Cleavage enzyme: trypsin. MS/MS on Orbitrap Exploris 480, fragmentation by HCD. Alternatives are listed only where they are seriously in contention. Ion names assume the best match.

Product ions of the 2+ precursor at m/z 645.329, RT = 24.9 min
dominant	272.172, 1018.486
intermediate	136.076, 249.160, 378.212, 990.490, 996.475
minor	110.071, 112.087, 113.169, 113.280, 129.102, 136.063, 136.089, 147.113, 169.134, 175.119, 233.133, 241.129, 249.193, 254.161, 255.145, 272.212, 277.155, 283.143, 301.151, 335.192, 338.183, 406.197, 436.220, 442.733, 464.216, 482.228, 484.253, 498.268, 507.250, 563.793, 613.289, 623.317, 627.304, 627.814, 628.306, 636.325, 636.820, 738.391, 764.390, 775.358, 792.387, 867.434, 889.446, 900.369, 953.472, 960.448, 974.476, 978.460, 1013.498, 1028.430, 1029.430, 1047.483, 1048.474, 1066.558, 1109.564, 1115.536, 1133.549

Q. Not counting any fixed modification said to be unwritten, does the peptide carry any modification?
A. Nope.

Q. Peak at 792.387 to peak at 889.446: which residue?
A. The two peaks differ by 97.059; this matches proline (P), residue mass 97.053.

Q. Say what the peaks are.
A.
ion	m/z
y1 +R	175.119
y2 +P	272.172
y4 +PE	498.268
y6^2 +TR	378.212
y7^2 +E	442.733
y8 +E	1013.498
y8^2	507.250
y9^2 +I	563.793
b2 +YI	277.155
b3 +E	406.197
b6 +ETR	792.387
b7 +P	889.446
b8 +E	1018.486
b9 +P	1115.536
y2-H2O	254.161
y2-NH3	255.145
y6-NH3	738.391
y7-NH3	867.434
y8-NH3	996.475
y9-NH3	1109.564
b6-NH3	775.358
b7-H2O^2	436.220
a2	249.160
a6	764.390
a8	990.490
parent-H2O^2	636.325
parent-NH3^2	636.820
int(ETRP)	484.253
immonium R-NH3	112.087
immonium Y	136.076

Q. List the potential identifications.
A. YIEETRPEPR
Confidence in the match: 0.99

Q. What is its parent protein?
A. Maleylacetoacetate isomerase (gstz1, Q6DGL3), residues 83 to 92.

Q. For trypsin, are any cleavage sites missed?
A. None present.

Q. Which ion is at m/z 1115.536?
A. The signal at m/z 1115.536 corresponds to b9, namely the first 9 residues (YIEETRPEP), charge 1+.